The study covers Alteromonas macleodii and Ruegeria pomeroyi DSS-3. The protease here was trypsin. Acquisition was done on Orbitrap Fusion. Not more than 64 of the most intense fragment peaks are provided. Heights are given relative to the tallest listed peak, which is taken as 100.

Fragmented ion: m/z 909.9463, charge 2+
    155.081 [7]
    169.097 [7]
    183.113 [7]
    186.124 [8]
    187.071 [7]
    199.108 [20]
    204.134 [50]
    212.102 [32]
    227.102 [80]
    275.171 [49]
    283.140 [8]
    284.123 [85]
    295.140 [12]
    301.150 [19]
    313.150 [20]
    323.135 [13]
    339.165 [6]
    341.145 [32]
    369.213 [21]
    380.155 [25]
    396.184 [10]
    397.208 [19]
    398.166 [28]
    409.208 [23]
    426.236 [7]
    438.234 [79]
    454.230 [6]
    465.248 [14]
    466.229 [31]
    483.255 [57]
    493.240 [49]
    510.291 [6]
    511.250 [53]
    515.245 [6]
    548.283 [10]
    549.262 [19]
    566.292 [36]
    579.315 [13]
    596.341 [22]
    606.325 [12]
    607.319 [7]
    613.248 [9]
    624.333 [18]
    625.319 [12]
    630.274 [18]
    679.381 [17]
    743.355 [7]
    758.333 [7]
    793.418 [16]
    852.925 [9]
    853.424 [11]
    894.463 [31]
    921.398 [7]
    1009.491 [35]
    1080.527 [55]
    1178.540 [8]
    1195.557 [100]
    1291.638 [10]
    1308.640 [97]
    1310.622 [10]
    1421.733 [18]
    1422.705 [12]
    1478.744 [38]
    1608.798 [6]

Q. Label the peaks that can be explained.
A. 204.134 y2+ +GK | 275.171 y3+ +A | 438.234 y4+ +Y | 566.292 y5+ +Q | 679.381 y6+ +L | 793.418 y7+ +N | 894.463 y8+ +T | 1009.491 y9+ +D | 1080.527 y10+ +A | 1195.557 y11+ +D | 1308.640 y12+ +L | 1421.733 y13+ +L | 1478.744 y14+ +G | 852.925 y16++ +PE | 212.102 b3+ +GGP | 341.145 b4+ +E | 398.166 b5+ +G | 511.250 b6+ +L | 624.333 b7+ +L | 186.124 y2-H2O+ | 549.262 y5-NH3+ | 1178.540 y11-NH3+ | 323.135 b4-H2O+ | 380.155 b5-H2O+ | 493.240 b6-H2O+ | 606.325 b7-H2O+ | 313.150 a4+ | 483.255 a6+ | 596.341 a7+ | 155.081 internal-GP | 187.071 internal-EG | 199.108 internal-PE-CO | 227.102 internal-PE | 284.123 internal-GPE | 397.208 internal-PEGL | 510.291 internal-PEGLL | 625.319 internal-PEGLLD | 853.424 y16++ M+1

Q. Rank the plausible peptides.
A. GGPEGLLDADTNLQYAGK
Probability correct: 99%

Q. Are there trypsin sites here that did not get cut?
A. No missed cleavages.